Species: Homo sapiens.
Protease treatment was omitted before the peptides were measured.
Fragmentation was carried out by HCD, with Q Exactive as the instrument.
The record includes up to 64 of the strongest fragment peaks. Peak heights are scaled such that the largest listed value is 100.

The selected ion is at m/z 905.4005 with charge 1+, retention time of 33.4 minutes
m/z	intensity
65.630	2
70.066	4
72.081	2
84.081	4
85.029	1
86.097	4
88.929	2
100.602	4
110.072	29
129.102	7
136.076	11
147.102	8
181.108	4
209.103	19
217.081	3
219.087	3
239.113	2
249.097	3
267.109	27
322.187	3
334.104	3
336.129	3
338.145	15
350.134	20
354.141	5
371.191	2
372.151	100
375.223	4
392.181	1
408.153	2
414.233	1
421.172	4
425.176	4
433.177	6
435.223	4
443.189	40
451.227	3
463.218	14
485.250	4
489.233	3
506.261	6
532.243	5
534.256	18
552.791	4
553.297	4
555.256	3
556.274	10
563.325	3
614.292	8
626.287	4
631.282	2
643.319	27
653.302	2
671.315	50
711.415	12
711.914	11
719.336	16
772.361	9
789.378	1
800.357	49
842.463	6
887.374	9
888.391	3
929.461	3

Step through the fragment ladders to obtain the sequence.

For precursor m/z 905.4005 and charge 1+: neutral mass 904.393 Da.

The y series goes from the C-terminus, and its starting value is water plus a proton (19.018):
y(n) 372.151: +353.133 = an unassigned stretch
y(n) 443.189: +71.038 = A
y(n) 556.274: +113.085 = L/I
y(n) 719.336: +163.062 = Y
From the last y ion up to MH+: 186.06 = maybe W, or A + D, or E + G; order not shown

b series | from N-terminus | start H+ (1.007):
b(n) 350.134: +349.127 = maybe W + Y; order not shown
b(n) 463.218: +113.084 = L/I
b(n) 534.256: +71.038 = A
b(n) 671.315: +137.059 = H
b(n) 800.357: +129.042 = E
Beyond the last b ion, up to the whole peptide (MH+, less water): 87.03 = S

Together the steps give [186.06]YLAHES, with each open stretch written as its mass. L = Leu or Ile.

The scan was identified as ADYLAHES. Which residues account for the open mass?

186.06: AD, 186.064 by calculation
Calculated mass 904.393 Da; observed 904.393 Da.

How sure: confident
Ion assignments:
imm(L/I): 86.097
imm(H): 110.072
imm(Y): 136.076
int. AH-CO: 181.108
int. AH: 209.103
y2-H2O+: 217.081
int. HE-CO: 239.113
int. HE-H2O: 249.097
int. HE: 267.109
int. LAH: 322.187
int. AHE: 338.145
b3+: 350.134
y3-H2O+: 354.141
y3+: 372.151
int. DYL: 392.181
y4-H2O+: 425.176
a4+: 435.223
y4+: 443.189
int. LAHE: 451.227
b4+: 463.218
int. YLAH: 485.250
a5+: 506.261
b5+: 534.256
y5+: 556.274
a6+: 643.319
b6-H2O+: 653.302
b6+: 671.315
y6+: 719.336
a7+: 772.361
b7+: 800.357